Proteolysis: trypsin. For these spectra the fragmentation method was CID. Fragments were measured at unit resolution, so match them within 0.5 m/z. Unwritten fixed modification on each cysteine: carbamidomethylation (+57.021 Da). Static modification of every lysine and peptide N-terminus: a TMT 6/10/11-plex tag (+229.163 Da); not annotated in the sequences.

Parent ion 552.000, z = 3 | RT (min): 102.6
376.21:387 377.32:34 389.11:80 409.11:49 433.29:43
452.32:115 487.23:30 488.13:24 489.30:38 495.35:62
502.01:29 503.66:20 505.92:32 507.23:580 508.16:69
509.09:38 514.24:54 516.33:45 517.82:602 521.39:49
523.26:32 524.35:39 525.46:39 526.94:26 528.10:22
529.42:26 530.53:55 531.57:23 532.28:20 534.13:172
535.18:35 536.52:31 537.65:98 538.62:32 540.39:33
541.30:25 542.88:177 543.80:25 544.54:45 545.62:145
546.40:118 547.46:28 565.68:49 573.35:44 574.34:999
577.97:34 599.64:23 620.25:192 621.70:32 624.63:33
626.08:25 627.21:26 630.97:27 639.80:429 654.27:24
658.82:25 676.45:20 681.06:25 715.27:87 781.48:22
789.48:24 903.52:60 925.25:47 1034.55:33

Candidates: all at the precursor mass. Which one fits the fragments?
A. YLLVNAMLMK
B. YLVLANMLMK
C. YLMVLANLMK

B; YLVLANMLMK.

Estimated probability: 99%
Marked peaks: 376.21: y1 | 377.32: y1 13C | 452.32: b6^2 | 507.23: y2 | 508.16: y2 13C | 517.82: b7^2 | 574.34: b8^2 | 620.25: y3 | 639.80: b9^2 | 789.48: b5 | 903.52: b6 | 1034.55: b7